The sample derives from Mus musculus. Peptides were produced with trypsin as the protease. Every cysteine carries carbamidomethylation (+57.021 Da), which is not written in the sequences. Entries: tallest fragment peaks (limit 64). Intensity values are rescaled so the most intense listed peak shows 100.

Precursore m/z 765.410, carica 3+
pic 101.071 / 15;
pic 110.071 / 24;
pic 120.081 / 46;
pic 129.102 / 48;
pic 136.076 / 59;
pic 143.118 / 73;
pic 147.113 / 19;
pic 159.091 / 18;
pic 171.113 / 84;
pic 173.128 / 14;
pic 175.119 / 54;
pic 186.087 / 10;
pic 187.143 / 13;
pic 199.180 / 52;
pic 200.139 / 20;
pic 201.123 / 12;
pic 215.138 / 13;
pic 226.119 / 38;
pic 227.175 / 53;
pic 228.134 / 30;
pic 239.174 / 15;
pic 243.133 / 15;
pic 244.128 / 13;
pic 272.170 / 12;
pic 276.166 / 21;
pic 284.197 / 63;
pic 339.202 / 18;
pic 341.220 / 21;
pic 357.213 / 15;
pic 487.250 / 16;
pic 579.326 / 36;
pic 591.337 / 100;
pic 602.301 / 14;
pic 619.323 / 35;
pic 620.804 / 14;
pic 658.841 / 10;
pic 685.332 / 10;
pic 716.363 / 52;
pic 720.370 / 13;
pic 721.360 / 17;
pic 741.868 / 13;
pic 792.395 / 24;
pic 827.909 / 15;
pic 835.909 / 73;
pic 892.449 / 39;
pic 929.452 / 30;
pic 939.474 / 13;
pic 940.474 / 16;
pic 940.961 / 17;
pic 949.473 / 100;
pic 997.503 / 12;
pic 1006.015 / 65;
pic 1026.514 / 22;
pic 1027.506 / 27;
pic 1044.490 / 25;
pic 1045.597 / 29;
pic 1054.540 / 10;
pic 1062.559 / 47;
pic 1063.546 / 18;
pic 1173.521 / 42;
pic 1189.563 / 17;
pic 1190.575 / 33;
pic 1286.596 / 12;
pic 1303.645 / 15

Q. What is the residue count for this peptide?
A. 20 residues in total.

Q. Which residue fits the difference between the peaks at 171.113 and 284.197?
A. That is a gap of 113.084, so it matches leucine or isoleucine (L/I) (residue mass 113.084).

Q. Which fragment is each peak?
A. 175.119: y1 +R | 591.337: y4 +PYR | 620.804: y10++ | 685.332: y11++ +E | 741.868: y12++ +I | 792.395: y13++ +T | 835.909: y14++ +S | 892.449: y15++ +L | 949.473: y16++ +N | 1006.015: y17++ +L | 1062.559: y18++ +L | 171.113: b2 +AV | 284.197: b3 +L | 940.474: y16-H2O++ | 940.961: y16-NH3++ | 997.503: y17-NH3++ | 143.118: a2 | 173.128: int(LS-CO) | 187.143: int(TI-CO) | 199.180: int(LL-CO) | 200.139: int(LN-CO) | 201.123: int(LS) | 215.138: int(TI) | 227.175: int(LL) | 228.134: int(LN) | 243.133: int(IE) | 341.220: int(LLN) | 136.076: immonium Y

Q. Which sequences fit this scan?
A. {"AVLLNLSTIELYGSNDPYRR": 0.99}

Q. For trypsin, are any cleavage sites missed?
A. 1 in total, after R19.

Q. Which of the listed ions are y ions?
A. y1, y4, y10, y11, y12, y13, y14, y15, y16, y17 and y18.

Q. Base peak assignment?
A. m/z 949.473 represents y16++, namely the last 16 residues (NLSTIELYGSNDPYRR), charge 2+.

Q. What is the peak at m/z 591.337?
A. At m/z 591.337 the ion is y4, which denotes the last 4 residues (PYRR), charge 1+.